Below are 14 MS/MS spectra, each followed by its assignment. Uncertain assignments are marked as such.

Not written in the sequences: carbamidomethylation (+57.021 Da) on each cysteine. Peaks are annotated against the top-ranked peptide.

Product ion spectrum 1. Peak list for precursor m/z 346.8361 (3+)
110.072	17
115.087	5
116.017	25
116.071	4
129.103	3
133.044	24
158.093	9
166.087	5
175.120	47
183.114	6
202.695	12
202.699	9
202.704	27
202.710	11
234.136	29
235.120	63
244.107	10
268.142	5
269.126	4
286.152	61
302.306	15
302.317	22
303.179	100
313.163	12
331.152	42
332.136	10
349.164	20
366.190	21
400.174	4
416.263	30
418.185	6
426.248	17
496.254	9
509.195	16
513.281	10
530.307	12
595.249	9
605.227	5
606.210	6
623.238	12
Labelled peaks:
mz,ion
175.120,y1
303.179,y2
416.263,y3
530.307,y4
235.120,b2
349.164,b3
509.195,b4
623.238,b5
158.093,y1-NH3
286.152,y2-NH3
513.281,y4-NH3
331.152,b3-H2O
332.136,b3-NH3
605.227,b5-H2O
606.210,b5-NH3
110.072,imm. H
133.044,imm. C(cam)
Putative peptide: HPNCNIQR
Reliability: 99%
Competing matches: none
Theoretical neutral mass: 1037.4825 Da
Error: +3.8 ppm
Protein: NLR family pyrin domain containing 14 (NLRP14, A0A3Q1LRH3)

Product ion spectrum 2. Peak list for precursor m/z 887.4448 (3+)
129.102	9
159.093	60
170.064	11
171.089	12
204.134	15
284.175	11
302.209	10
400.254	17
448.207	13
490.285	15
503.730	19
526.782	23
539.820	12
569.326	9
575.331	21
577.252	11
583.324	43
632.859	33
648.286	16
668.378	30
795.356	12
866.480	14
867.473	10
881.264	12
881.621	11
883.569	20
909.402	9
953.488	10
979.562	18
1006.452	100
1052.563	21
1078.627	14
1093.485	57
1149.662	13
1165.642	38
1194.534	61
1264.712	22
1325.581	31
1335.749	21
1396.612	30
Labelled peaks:
mz,ion
204.134,y2
448.207,y4
577.252,y5
648.286,y6
795.356,y7
909.402,y8
1006.452,y9
503.730,y9 2+
1093.485,y10
1194.534,y11
1325.581,y12
1396.612,y13
953.488,b8
1052.563,b9
526.782,b9 2+
1165.642,b10
583.324,b10 2+
1264.712,b11
632.859,b11 2+
1335.749,b12
668.378,b12 2+
129.102,y1-H2O
159.093,imm. W
Putative peptide: WPLSRPTDVLVAMTSPNFAEDEGK
Reliability: 99%
Competing matches: none
Theoretical neutral mass: 2659.2952 Da
Error: +6.5 ppm
Protein: Protein-arginine deiminase (PADI6, A0AAA9TGP5)

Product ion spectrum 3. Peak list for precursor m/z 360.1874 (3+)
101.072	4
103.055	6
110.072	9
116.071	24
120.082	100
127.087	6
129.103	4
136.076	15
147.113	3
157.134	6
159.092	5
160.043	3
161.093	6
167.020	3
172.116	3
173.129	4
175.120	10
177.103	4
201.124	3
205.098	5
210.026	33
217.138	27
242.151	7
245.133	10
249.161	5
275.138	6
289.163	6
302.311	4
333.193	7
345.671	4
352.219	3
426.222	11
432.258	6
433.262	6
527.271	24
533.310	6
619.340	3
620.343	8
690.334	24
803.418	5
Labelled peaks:
mz,ion
175.120,y1
289.163,y2
426.222,y3
527.271,y4
690.334,y5
345.671,y5 2+
803.418,y6
205.098,b2
177.103,a2
242.151,internal GAL
110.072,imm. H
120.082,imm. F
136.076,imm. Y
Putative peptide: FGALYTHNR
Reliability: 99%
Competing matches: none
Theoretical neutral mass: 1077.5356 Da
Error: +4.4 ppm
Protein: 1-aminocyclopropane-1-carboxylate synthase homolog (inactive) like (ACCSL, A0AAA9T1J8)

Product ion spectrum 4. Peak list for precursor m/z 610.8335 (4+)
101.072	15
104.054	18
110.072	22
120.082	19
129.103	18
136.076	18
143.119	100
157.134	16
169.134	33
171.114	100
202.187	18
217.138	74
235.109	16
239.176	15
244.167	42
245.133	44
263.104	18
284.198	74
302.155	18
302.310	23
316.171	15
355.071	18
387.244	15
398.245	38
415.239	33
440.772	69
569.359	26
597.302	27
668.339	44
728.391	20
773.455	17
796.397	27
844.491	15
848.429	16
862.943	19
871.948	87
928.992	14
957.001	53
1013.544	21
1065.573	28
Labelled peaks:
mz,ion
244.167,y2
597.302,y5
668.339,y6
796.397,y7
1065.573,y10
728.391,y14 2+
871.948,y17 2+
957.001,y19 2+
1013.544,y20 2+
171.114,b2
284.198,b3
415.239,b4
129.103,y1-H2O
862.943,y17-H2O 2+
143.119,a2
387.244,a4
217.138,internal LM-CO
245.133,internal LM
302.155,internal MLG
316.171,internal ALM
101.072,imm. Q
104.054,imm. M
110.072,imm. H
Putative peptide: VALMLGIGTEGPHVGLVQASEHPK
Reliability: 90%
Competing matches: none
Theoretical neutral mass: 2439.2944 Da
Error: +4.3 ppm
Protein: Cochlin (COCH, Q5EA64)

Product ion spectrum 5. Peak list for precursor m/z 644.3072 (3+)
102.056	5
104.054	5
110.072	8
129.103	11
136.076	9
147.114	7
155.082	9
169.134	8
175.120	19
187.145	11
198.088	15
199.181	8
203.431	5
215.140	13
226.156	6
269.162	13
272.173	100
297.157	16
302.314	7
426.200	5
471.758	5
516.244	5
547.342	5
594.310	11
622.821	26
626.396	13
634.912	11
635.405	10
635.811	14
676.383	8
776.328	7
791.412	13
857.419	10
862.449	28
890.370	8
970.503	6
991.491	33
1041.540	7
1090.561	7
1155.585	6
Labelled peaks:
mz,ion
175.120,y1
272.173,y2
516.244,y4
776.328,y6
890.370,y7
215.140,b2
857.419,b7
970.503,b8
1041.540,b9
1155.585,b10
187.145,a2
102.056,imm. E
104.054,imm. M
110.072,imm. H
136.076,imm. Y
Putative peptide: LTYVHNELANMEEDPR
Reliability: 99%
Competing matches: none
Theoretical neutral mass: 1929.8891 Da
Error: +5.5 ppm
Protein: dipeptidyl-peptidase IV (DPP8, F1N1L4)

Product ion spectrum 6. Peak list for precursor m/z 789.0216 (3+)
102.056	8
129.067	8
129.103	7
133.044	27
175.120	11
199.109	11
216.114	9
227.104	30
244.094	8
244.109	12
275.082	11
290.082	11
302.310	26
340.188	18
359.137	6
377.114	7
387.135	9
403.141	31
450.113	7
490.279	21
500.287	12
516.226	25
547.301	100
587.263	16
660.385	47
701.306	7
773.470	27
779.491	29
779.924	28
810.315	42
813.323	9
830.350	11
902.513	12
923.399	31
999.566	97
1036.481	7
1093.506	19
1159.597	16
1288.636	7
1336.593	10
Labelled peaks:
mz,ion
175.120,y1
490.279,y4
547.301,y5
660.385,y6
773.470,y7
902.513,y8
999.566,y9
500.287,y9 2+
1159.597,y10
1288.636,y11
275.082,b2
403.141,b3
516.226,b4
587.263,b5
701.306,b6
830.350,b7
813.323,b7-NH3
133.044,a1
199.109,internal PE-CO
227.104,internal PE
244.094,internal NE
290.082,internal CE
340.188,internal PEL
377.114,internal ESC
387.135,internal ECP
450.113,internal CEC
102.056,imm. E
Putative peptide: CNQIANESCECPELLGPAFR
Reliability: 99%
Competing matches: none
Theoretical neutral mass: 2364.0297 Da
Error: +5.6 ppm
Protein: Glutamate--cysteine ligase (GCLC, A0A3Q1MN33)

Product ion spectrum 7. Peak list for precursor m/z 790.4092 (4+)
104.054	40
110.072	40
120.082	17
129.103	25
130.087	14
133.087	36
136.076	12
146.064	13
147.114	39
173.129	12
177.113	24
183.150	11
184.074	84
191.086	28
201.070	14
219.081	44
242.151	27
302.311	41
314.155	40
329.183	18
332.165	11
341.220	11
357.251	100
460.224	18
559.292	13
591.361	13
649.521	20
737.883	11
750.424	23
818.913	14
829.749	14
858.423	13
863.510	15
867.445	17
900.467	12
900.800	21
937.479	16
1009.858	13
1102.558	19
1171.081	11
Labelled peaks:
mz,ion
147.114,y1
357.251,y3
750.424,y6
863.510,y7
818.913,y14 2+
829.749,y22 3+
867.445,y23 3+
900.467,y24 3+
1009.858,y27 3+
219.081,b2
332.165,b3
460.224,b4
559.292,b5
129.103,y1-H2O
130.087,y1-NH3
201.070,b2-H2O
314.155,b3-H2O
191.086,a2
242.151,internal IQ
329.183,internal SIQ
341.220,internal IQV
104.054,imm. M
110.072,imm. H
120.082,imm. F
136.076,imm. Y
900.800,y24 3+ isotope
Putative peptide: MSIQVLFHATGVTHYSQGNSHLYMVPLK
Reliability: 90%
Competing matches: none
Theoretical neutral mass: 3157.5841 Da
Error: +7.5 ppm
Protein: Zona pellucida sperm-binding protein 2 (ZP2, Q9BH10)

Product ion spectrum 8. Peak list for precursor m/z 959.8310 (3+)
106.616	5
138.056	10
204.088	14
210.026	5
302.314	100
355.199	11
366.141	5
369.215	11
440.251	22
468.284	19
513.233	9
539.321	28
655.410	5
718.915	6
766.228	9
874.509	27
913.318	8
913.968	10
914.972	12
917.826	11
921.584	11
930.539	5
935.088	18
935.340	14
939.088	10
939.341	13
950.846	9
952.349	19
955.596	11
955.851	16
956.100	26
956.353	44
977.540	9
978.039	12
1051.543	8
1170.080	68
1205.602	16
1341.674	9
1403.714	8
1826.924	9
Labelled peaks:
mz,ion
930.539,y8
1826.924,y18
913.968,y18 2+
1170.080,y23 2+
1205.602,y24 2+
355.199,b4
468.284,b5
539.321,b6
1051.543,b11
1403.714,b15
369.215,internal PSAL
440.251,internal PSALA
513.233,internal PASQE
Putative peptide: VPSALAPASQEPSPAASAEADGKLIQESR
Reliability: 60%
Competing matches: none

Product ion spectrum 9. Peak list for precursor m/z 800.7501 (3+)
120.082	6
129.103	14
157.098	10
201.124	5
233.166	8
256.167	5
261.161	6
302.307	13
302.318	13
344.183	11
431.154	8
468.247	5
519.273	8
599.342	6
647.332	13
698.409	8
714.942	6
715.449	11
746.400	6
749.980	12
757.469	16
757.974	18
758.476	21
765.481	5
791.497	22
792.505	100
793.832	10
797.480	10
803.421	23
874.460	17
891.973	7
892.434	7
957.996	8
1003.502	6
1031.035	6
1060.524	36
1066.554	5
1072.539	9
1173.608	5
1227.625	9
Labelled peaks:
mz,ion
519.273,y4
647.332,y5
746.400,y6
803.421,y7
874.460,y8
1003.502,y9
1060.524,y10
1173.608,y11
957.996,y18 2+
599.342,b5
698.409,b6
797.480,b7
1227.625,b11
468.247,b4-H2O
201.124,a2
431.154,internal SNND
Putative peptide: DLKELVVSNNDIGEAGVQALCR
Reliability: 99%
Competing matches: none
Theoretical neutral mass: 2399.2115 Da
Error: +7.1 ppm
Protein: Ribonuclease inhibitor (RNH1, A0AAA9SSX1)

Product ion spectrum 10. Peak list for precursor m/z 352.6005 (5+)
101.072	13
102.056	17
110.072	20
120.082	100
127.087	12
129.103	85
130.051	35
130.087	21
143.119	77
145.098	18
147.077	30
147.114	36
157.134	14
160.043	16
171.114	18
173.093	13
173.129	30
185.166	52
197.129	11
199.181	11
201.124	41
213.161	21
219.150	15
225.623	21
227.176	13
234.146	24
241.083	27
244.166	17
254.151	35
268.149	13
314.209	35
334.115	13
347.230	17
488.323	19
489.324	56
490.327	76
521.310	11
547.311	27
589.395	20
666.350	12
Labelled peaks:
mz,ion
147.114,y1
234.146,y2
347.230,y3
547.311,y5
173.093,b2
129.103,y1-H2O
130.087,y1-NH3
254.151,b3-H2O
145.098,a2
244.166,a3
102.056,imm. E
110.072,imm. H
120.082,imm. F
Putative peptide: TAVFHRPGAFKAELSK
Reliability: 90%
Competing matches: none
Theoretical neutral mass: 1757.9577 Da
Error: +4.8 ppm
Protein: Myeloid-derived growth factor (MYDGF, P62248)

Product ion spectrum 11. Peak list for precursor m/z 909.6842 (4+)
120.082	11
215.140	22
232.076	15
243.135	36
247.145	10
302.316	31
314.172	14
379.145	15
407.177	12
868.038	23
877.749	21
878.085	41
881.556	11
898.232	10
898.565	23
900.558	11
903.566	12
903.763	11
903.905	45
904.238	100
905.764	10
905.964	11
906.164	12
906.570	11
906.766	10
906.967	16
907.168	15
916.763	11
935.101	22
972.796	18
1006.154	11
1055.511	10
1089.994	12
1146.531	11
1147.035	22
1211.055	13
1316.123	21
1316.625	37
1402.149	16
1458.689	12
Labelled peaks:
mz,ion
1089.994,y17 2+
1146.531,y18 2+
1211.055,y19 2+
1316.123,y21 2+
877.749,y21 3+
1402.149,y23 2+
935.101,y23 3+
1458.689,y24 2+
972.796,y24 3+
243.135,b2
314.172,b3
215.140,a2
379.145,internal ACF
407.177,internal CFV
120.082,imm. F
878.085,y21 3+ isotope
1147.035,y18 2+ isotope
1316.625,y21 2+ isotope
Putative peptide: LEACFVLGDPIELENCHQVCTQKENQQFTK
Reliability: 90%
Competing matches: none
Theoretical neutral mass: 3634.6854 Da
Error: +6.1 ppm
Protein: TACC3 protein (TACC3, A6QL93)

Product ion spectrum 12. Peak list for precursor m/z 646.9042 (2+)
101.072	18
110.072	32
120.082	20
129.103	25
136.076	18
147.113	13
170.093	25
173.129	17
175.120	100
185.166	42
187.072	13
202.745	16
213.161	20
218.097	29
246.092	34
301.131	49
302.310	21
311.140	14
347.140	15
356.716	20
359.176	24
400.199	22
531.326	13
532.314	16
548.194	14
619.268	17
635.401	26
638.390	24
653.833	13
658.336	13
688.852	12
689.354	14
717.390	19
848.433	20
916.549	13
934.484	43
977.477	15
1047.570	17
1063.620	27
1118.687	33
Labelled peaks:
mz,ion
175.120,y1
635.401,y5
213.161,b2
1118.687,b10
916.549,y8-NH3
1063.620,y9-NH3
532.314,y9-NH3 2+
185.166,a2
638.390,precursor-NH3 2+
110.072,imm. H
120.082,imm. F
Putative peptide: LVFAARPHLLR
Reliability: 90%
Competing matches: none
Theoretical neutral mass: 1291.7877 Da
Error: +4.7 ppm
Protein: 1-aminocyclopropane-1-carboxylate synthase homolog (inactive) like (ACCSL, A0AAA9T1J8)

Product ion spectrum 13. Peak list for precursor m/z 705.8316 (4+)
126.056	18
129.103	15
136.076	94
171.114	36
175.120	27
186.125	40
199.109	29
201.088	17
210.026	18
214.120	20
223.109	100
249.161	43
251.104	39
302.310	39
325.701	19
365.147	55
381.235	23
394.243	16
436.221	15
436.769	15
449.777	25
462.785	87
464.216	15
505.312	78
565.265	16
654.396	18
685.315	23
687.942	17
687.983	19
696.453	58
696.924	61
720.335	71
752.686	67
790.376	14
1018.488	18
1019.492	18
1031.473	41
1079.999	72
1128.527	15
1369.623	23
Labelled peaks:
mz,ion
175.120,y1
1369.623,y10
685.315,y10 2+
1031.473,y16 2+
687.983,y16 3+
1079.999,y17 2+
720.335,y17 3+
1128.527,y18 2+
752.686,y18 3+
251.104,b2
365.147,b3
464.216,b4
565.265,b5
223.109,a2
436.221,a4
171.114,internal TP-CO
186.125,internal NV-CO
199.109,internal TP
214.120,internal NV
136.076,imm. Y
Putative peptide: SYNVTPPPIEESHPYYHEIYNDR
Reliability: 90%
Competing matches: none
Theoretical neutral mass: 2819.2827 Da
Error: +5.2 ppm

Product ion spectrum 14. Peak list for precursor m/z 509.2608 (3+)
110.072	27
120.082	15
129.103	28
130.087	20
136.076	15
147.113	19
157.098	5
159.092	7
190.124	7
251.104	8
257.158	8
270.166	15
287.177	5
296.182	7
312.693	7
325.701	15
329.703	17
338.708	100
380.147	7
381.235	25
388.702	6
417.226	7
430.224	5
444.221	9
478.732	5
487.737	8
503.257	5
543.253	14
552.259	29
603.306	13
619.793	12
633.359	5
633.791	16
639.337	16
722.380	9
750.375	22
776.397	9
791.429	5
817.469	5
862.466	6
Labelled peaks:
mz,ion
147.113,y1
639.337,y5
776.397,y6
388.702,y6 2+
417.226,b3
603.306,b4
750.375,b5
444.221,b6 2+
487.737,b7 2+
552.259,b8 2+
633.791,b9 2+
129.103,y1-H2O
130.087,y1-NH3
478.732,b7-H2O 2+
543.253,b8-H2O 2+
722.380,a5
503.257,precursor-H2O 3+
380.147,internal SEY
110.072,imm. H
120.082,imm. F
136.076,imm. Y
159.092,imm. W
Putative peptide: RPYWFHSEYLK
Reliability: 99%
Competing matches: none
Theoretical neutral mass: 1524.7514 Da
Error: +6.0 ppm
Protein: KH domain containing 3 like, subcortical maternal complex member (KHDC3L, E1BPE9)

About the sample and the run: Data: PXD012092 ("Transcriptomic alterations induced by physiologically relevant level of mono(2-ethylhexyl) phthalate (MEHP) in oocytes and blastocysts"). The material is from Bos taurus. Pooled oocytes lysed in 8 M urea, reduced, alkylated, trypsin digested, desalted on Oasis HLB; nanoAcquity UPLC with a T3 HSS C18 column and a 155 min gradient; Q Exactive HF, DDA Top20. Sample conditions: material: in vitro matured oocytes (pool of 200). The protease used was trypsin.